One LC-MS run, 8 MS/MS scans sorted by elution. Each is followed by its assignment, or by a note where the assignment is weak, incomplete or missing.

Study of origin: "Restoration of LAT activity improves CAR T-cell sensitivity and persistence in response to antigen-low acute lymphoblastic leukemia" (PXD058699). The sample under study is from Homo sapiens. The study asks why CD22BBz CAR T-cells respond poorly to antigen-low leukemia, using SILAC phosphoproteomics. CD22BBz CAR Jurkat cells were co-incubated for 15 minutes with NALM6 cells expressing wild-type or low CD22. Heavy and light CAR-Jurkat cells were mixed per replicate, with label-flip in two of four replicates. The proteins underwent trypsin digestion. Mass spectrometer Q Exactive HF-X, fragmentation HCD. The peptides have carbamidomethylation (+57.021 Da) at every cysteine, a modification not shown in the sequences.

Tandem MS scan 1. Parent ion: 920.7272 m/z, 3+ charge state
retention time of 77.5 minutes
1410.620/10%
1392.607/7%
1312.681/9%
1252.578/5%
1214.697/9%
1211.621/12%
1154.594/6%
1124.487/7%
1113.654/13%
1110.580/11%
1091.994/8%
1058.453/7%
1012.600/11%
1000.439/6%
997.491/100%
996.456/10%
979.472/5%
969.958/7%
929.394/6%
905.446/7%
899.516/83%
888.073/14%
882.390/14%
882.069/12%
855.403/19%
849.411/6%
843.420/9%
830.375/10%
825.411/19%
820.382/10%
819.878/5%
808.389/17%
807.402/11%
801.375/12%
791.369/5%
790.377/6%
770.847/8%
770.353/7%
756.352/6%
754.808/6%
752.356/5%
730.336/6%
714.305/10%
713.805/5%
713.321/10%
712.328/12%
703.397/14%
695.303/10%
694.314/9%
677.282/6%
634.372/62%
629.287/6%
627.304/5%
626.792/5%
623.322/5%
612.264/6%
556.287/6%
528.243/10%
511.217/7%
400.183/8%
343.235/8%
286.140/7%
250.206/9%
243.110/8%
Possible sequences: {"YPESNRT[+79.9663]PVKPSS[+79.9663]VEEEDSFFR": "30%", "YPESNRT[+79.9663]PVKPS[+79.9663]SVEEEDSFFR": "30%", "YPES[+79.9663]NRTPVKPSS[+79.9663]VEEEDSFFR": "15%", "YPES[+79.9663]NRTPVKPS[+79.9663]SVEEEDSFFR": "15%"}
Ions assigned (best match): 556.287 y4 | 929.394 y7 | 1058.453 y8 | 754.808 y12(2+) | 1124.487 b9 | 1252.578 b10 | 626.792 b10(2+) | 1410.620 y12-H3PO4 | 243.110 b2-H2O | 830.375 b7-H3PO4 | 1154.594 b10-H3PO4 | 996.456 b17-H3PO4(2+) | 888.073 precursor-H3PO4(3+)

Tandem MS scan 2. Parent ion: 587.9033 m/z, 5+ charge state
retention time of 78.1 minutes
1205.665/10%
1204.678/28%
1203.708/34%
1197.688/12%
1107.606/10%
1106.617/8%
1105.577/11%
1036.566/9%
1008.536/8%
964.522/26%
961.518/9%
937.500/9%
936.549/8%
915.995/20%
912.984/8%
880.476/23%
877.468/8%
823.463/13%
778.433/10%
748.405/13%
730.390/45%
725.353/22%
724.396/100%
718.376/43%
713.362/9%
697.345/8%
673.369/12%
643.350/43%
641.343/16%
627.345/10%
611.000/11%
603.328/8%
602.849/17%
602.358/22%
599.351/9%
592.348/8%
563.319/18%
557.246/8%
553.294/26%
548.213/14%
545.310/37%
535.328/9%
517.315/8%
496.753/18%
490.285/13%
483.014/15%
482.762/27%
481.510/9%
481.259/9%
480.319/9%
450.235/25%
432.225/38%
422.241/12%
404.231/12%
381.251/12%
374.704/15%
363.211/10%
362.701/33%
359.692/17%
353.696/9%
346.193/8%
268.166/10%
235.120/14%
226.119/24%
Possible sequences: {"SS[+79.9663]PPVLQGPAPAGFSQHPGLLVPHTHAR": "60%", "S[+79.9663]SPPVLQGPAPAGFSQHPGLLVPHTHAR": "30%"}
Ions assigned (best match): 718.376 y6 | 359.692 y6(2+) | 1197.688 y11 | 599.351 y11(2+) | 877.468 y16(2+) | 912.984 y17(2+) | 961.518 y18(2+) | 641.343 y18(3+) | 548.213 b5 | 450.235 b5-H3PO4 | 563.319 b6-H3PO4 | 748.405 b8-H3PO4

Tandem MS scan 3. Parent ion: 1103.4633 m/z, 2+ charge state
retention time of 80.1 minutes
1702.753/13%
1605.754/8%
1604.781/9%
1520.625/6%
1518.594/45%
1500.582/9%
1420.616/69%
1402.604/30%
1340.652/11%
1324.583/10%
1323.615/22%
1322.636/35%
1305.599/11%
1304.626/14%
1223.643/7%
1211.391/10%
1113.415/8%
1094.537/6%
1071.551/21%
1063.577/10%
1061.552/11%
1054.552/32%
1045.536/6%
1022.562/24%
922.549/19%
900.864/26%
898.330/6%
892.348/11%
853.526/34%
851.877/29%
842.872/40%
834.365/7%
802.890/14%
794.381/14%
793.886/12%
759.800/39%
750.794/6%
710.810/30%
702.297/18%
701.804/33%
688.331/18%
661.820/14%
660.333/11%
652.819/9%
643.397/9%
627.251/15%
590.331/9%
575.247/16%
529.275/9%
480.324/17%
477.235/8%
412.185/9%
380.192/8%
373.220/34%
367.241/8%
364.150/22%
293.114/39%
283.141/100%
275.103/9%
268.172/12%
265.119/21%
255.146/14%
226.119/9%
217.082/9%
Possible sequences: {"EYIPGQPPLSQS[+79.9663]SDSS[+79.9663]PTR": "40%", "EYIPGQPPLSQSS[+79.9663]DSS[+79.9663]PTR": "20%", "EYIPGQPPLSQS[+79.9663]SDS[+79.9663]SPTR": "10%", "EYIPGQPPLS[+79.9663]QSSDSS[+79.9663]PTR": "5%", "something else": "25%"}
Ions assigned (best match): 373.220 y3 | 627.251 y5 | 1211.391 y10 | 1518.594 y13 | 759.800 y13(2+) | 900.864 y16(2+) | 293.114 b2 | 688.331 b6 | 529.275 y5-H3PO4 | 898.330 y8-H3PO4 | 1113.415 y10-H3PO4 | 1420.616 y13-H3PO4 | 1500.582 y13-H2O | 710.810 y13-H3PO4(2+) | 750.794 y13-H2O(2+) | 1702.753 y16-H3PO4 | 851.877 y16-H3PO4(2+) | 892.348 y16-NH3(2+) | 275.103 b2-H2O | 265.119 a2 | 660.333 a6 | 283.141 internal PGQ | 380.192 internal PGQP | 590.331 internal PGQPPL

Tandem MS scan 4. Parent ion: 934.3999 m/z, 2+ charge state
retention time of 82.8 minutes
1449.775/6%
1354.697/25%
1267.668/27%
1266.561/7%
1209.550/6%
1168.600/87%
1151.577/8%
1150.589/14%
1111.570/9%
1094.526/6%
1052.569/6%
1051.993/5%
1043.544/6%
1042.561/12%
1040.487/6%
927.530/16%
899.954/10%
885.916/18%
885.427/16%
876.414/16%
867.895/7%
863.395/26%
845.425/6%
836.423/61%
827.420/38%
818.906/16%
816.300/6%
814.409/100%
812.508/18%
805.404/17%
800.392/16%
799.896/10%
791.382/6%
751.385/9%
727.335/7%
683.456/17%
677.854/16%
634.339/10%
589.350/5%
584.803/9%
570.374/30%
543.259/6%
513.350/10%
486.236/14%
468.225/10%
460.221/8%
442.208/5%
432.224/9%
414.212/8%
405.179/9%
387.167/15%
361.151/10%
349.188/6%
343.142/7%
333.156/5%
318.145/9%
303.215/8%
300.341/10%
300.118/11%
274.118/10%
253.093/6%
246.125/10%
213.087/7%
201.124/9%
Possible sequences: {"TS[+79.9663]FSVGS[+79.9663]DDELGPIRK": "65%", "T[+79.9663]SFSVGS[+79.9663]DDELGPIRK": "35%"}
Ions assigned (best match): 303.215 y2 | 513.350 y4 | 570.374 y5 | 683.456 y6 | 812.508 y7 | 927.530 y8 | 1042.561 y9 | 1209.550 y10 | 1266.561 y11 | 1111.570 y10-H3PO4 | 1168.600 y11-H3PO4 | 584.803 y11-H3PO4(2+) | 1267.668 y12-H3PO4 | 634.339 y12-H3PO4(2+) | 1354.697 y13-H3PO4 | 677.854 y13-H3PO4(2+) | 751.385 y14-H3PO4(2+) | 791.382 y14-H2O(2+) | 318.145 b3-H3PO4 | 405.179 b4-H3PO4

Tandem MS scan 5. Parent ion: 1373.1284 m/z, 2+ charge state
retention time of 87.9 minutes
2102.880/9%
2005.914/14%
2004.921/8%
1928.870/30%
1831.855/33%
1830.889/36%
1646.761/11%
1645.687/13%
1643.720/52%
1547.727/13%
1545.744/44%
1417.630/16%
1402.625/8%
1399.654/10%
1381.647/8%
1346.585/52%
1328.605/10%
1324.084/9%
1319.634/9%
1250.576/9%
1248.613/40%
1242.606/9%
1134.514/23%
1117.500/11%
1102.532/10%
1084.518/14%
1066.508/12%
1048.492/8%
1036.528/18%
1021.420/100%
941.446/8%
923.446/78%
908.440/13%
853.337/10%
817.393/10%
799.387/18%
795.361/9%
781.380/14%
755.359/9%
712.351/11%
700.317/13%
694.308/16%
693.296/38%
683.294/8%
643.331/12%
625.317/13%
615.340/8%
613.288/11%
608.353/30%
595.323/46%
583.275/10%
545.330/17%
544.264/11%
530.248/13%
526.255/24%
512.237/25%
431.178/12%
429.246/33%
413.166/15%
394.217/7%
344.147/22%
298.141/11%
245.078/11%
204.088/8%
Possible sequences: {"LSVDEVSSPSTPEAPDIPACPS[+79.9663]PGQK": "90%"}
Ions assigned: 429.246 y4 | 693.296 y6 | 853.337 y7 | 1021.420 y9 | 1134.514 y10 | 1346.585 y12 | 1417.630 y13 | 1643.720 y15 | 1928.870 y18 | 2102.880 y20 | 544.264 b5 | 643.331 b6 | 817.393 b8 | 1102.532 b11 | 1328.605 b13 | 1399.654 b14 | 595.323 y6-H3PO4 | 755.359 y7-H3PO4 | 923.446 y9-H3PO4 | 1036.528 y10-H3PO4 | 1248.613 y12-H3PO4 | 1319.634 y13-H3PO4 | 700.317 y13-H2O(2+) | 1545.744 y15-H3PO4 | 1646.761 y16-H3PO4 | 1830.889 y18-H3PO4 | 2004.921 y20-H3PO4 | 526.255 b5-H2O | 625.317 b6-H2O | 712.351 b7-H2O | 799.387 b8-H2O | 1084.518 b11-H2O | 1381.647 b14-H2O | 615.340 a6 | 245.078 internal DE | 298.141 internal PEA | 344.147 internal VDE | 413.166 internal EAPD | 431.178 internal SVDE | 512.237 internal PSTPE | 583.275 internal PSTPEA | 2005.914 y20-H3PO4+i

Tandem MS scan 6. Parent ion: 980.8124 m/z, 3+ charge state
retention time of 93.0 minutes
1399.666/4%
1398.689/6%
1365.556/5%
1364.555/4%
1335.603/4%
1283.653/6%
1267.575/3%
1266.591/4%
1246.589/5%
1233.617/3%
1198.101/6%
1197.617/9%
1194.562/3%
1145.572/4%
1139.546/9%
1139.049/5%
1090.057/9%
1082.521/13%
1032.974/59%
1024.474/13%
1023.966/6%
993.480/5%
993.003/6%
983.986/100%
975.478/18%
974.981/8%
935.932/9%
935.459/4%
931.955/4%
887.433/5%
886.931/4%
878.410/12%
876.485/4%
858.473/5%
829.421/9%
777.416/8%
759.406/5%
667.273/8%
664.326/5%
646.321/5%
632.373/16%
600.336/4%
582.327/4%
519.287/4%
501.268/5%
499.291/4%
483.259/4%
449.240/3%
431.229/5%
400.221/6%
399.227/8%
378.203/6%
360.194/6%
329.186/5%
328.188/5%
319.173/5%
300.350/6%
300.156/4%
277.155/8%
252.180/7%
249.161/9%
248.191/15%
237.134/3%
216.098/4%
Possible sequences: {"YLTASQLVPPDNQDTRS[+79.9663]NLDITVGSR": "85%", "YLTASQLVPPDNQDT[+79.9663]RSNLDITVGSR": "10%"}
Ions assigned (best match): 319.173 y3 | 519.287 y5 | 632.373 y6 | 1398.689 y12 | 878.410 y15(2+) | 935.932 y16(2+) | 1032.974 y18(2+) | 1082.521 y19(2+) | 1139.049 y20(2+) | 1246.589 y22(2+) | 277.155 b2 | 378.203 b3 | 449.240 b4 | 664.326 b6 | 777.416 b7 | 876.485 b8 | 600.336 y11-H3PO4(2+) | 829.421 y15-H3PO4(2+) | 886.931 y16-H3PO4(2+) | 935.459 y17-H3PO4(2+) | 983.986 y18-H3PO4(2+) | 1023.966 y18-H2O(2+) | 1024.474 y18-NH3(2+) | 1090.057 y20-H3PO4(2+) | 1194.562 y21-NH3(2+) | 1197.617 y22-H3PO4(2+) | 1283.653 y24-H3PO4(2+) | 360.194 b3-H2O | 431.229 b4-H2O | 646.321 b6-H2O | 759.406 b7-H2O | 858.473 b8-H2O | 249.161 a2 | 216.098 internal SQ | 400.221 internal ASQL | 667.273 internal PPDNQD | 887.433 y16-H3PO4(2+)+i | 1139.546 y20(2+)+i

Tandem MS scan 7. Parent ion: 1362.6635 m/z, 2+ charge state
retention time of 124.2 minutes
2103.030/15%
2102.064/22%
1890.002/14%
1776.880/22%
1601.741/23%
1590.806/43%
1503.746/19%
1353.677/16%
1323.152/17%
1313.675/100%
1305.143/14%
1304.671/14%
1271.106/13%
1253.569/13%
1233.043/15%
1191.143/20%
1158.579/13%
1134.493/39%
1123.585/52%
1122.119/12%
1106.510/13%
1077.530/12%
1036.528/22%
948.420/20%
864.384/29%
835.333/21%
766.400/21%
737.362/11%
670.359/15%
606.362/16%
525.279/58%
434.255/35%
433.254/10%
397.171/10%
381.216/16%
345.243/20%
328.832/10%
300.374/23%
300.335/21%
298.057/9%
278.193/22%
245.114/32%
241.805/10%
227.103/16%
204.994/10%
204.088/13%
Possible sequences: {"LDRAS[+79.9663]PDLWPEQLPGVAEFAASFK": "90%"}
Ions assigned: 381.216 y3 | 670.359 y6 | 1123.585 y11 | 1590.806 y15 | 1776.880 y16 | 1890.002 y17 | 2102.064 y19 | 835.333 b7 | 948.420 b8 | 1134.493 b9 | 1601.741 b13 | 525.279 b5-H3PO4 | 737.362 b7-H3PO4 | 1036.528 b9-H3PO4 | 1503.746 b13-H3PO4 | 1106.510 a9 | 1313.675 precursor-H3PO4(2+) | 1353.677 precursor-H2O(2+) | 227.103 internal PE

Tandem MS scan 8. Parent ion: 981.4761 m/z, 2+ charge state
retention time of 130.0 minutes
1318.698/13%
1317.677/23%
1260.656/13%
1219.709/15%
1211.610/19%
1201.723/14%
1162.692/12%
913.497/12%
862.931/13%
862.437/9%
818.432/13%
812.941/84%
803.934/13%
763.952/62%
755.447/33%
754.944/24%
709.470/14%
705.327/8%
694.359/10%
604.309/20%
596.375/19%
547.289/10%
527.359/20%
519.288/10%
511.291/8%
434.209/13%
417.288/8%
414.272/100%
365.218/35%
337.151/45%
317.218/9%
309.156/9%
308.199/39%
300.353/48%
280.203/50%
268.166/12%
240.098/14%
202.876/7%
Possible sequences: {"[-17.0265]-QQPPLGPS[+79.9663]SSLLS[+79.9663]LPGLK": "40%", "[-17.0265]-QQPPLGPSS[+79.9663]SLLS[+79.9663]LPGLK": "30%", "[-17.0265]-QQPPLGPSSS[+79.9663]LLS[+79.9663]LPGLK": "30%"}
Ions assigned (best match): 317.218 y3 | 414.272 y4 | 527.359 y5 | 694.359 y6 | 240.098 b2 | 337.151 b3 | 434.209 b4 | 547.289 b5 | 604.309 b6 | 596.375 y6-H3PO4 | 709.470 y7-H3PO4 | 1260.656 y12-H3PO4 | 1317.677 y13-H3PO4 | 812.941 y16-H3PO4(2+) | 309.156 a3 | 268.166 internal PLG | 308.199 internal PPL | 365.218 internal PPLG